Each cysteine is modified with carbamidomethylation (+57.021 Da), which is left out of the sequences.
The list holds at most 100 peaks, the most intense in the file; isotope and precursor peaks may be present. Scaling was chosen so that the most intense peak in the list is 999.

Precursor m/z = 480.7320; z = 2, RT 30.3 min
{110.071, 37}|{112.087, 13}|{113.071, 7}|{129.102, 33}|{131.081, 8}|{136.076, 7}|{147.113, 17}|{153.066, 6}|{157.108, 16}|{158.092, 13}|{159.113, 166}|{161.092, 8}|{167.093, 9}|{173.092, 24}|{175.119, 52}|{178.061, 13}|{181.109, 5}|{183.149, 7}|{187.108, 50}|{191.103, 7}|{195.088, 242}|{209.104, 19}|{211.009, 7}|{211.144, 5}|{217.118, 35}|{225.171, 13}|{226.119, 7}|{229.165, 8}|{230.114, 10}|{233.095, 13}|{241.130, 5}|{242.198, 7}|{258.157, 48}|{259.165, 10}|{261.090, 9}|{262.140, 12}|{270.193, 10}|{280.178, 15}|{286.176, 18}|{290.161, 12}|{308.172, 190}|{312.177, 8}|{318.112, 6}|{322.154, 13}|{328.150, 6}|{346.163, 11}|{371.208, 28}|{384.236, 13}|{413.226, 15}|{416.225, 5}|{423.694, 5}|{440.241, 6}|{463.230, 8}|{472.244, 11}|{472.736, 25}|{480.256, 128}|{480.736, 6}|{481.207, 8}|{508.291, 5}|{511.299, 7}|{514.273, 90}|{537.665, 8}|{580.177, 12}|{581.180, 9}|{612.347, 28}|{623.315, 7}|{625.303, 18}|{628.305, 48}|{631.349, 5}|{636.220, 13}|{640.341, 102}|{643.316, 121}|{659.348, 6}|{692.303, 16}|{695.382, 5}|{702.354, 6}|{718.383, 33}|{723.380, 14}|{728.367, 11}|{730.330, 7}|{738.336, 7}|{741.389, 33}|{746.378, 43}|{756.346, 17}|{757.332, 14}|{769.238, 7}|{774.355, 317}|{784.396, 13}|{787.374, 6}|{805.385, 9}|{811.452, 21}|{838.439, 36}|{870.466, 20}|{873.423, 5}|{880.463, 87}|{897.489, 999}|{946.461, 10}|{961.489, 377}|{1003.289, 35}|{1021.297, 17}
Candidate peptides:
1. SVMETTHR - 0.99
Mods: none; Monoisotopic mass: 959.4495 Da; Mass error: -0.0 ppm; Share of listed intensity explained: 23%; Cleavages seen: 7 of 7; Neutral mass: 959.449 Da; Order taken from the database: none
Matched peaks: imm(H) (110.071) | imm(R-NH3) (112.087) | y1-H2O+ (157.108) | y1-NH3+ (158.092) | a2+ (159.113) | y1+ (175.119) | b2+ (187.108) | y2+ (312.177) | y3+ (413.226) | y4+ (514.273) | y5-H2O+ (625.303) | y5+ (643.316) | y6-H2O+ (756.346) | y6-NH3+ (757.332) | y6+ (774.355) | y7+ (873.423)

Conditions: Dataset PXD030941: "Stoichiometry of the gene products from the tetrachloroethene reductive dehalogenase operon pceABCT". Protease: trypsin. For these measurements the instrument was Orbitrap Exploris 480.